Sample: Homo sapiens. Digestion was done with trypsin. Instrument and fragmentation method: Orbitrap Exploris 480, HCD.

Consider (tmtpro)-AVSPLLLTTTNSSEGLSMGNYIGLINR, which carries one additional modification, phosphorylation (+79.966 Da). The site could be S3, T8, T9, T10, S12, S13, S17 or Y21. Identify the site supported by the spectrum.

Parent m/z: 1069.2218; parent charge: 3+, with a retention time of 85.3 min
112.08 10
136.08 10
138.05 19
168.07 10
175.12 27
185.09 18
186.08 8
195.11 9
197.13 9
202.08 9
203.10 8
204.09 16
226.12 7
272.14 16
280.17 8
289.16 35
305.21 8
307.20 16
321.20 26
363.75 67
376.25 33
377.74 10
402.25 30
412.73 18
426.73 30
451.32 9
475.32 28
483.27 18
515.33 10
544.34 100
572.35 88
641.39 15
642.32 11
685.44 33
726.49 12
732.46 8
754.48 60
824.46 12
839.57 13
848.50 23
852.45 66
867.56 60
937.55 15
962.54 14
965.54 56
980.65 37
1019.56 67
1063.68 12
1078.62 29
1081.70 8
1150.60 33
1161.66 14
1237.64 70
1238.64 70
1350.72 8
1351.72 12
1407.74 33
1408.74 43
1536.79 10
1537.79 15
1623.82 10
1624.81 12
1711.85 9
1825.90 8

Modification at S3 explains b5 at 852.45, b6 at 965.54 and b7 at 1078.62; modification at T8 does not. The ions b5 at 852.45, b6 at 965.54 and b7 at 1078.62 fit S3 and not T9. Placement on S3 fits b5 at 852.45, b6 at 965.54 and b7 at 1078.62; placement on T10 does not. Answer: S3 ((tmtpro)-AVS(ph)PLLLTTTNSSEGLSMGNYIGLINR).

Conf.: confident
Labelled peaks: {"Y immonium": 136.08, "y1": 175.12, "int. TT-H2O": 185.09, "int. NS": 202.08, "int. TT": 203.10, "y2-NH3": 272.14, "y2": 289.16, "tag ion": 305.21, "b1": 376.25, "y3": 402.25, "b2": 475.32, "y4": 515.33, "b3-H3PO4": 544.34, "y5": 572.35, "b4-H3PO4": 641.39, "b3": 642.32, "y6": 685.44, "b5-H3PO4": 754.48, "a5": 824.46, "y7": 848.50, "b5": 852.45, "b6-H3PO4": 867.56, "a6": 937.55, "y8": 962.54, "b6": 965.54, "b7-H3PO4": 980.65, "y9": 1019.56, "b7": 1078.62, "b8-H3PO4": 1081.70, "y10": 1150.60, "b8-H2O": 1161.66, "y11": 1237.64, "y11 13C": 1238.64, "y12": 1350.72, "y12 13C": 1351.72, "y13": 1407.74, "y13 13C": 1408.74, "y14": 1536.79, "y14 13C": 1537.79, "y15": 1623.82, "y15 13C": 1624.81}